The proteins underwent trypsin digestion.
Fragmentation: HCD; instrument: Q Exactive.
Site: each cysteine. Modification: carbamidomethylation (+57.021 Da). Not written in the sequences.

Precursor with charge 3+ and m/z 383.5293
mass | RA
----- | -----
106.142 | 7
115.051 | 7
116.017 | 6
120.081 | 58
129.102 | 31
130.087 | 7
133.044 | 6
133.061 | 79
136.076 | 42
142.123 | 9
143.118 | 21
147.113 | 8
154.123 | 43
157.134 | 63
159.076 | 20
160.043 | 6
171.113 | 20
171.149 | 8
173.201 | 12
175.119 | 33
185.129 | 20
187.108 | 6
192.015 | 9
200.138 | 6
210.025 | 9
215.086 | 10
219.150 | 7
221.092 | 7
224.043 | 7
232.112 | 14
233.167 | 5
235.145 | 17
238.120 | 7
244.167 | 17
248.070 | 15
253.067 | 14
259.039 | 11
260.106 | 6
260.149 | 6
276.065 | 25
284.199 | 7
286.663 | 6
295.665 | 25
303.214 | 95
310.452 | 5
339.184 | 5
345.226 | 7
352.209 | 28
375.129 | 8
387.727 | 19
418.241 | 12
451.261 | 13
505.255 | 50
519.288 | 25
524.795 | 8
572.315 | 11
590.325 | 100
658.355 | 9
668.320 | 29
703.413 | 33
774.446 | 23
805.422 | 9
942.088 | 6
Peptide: DCVAIATDKR
Match confidence: 99%
PTMs: only the fixed ones | Formula: C46H81N15O17S | Theoretical neutral mass: 1147.5656 Da | Bond coverage: 8 of 9 | Neutral mass: 1147.566 Da | Order not fixed by the main ion series: D1-C2
Explained peaks: 590.325 y5 | 303.214 y2 | 703.413 y6 | 175.119 y1 | 352.209 y6++ | 276.065 b2 | 295.665 y5++ | 519.288 y4 | 774.446 y7 | 387.727 y7++ | 248.070 a2 | 418.241 y3 | 572.315 y5-H2O | 375.129 b3 | 284.199 int. VAI | 260.149 y4++ | 133.044 imm(C(cam)) | 286.663 y5-H2O++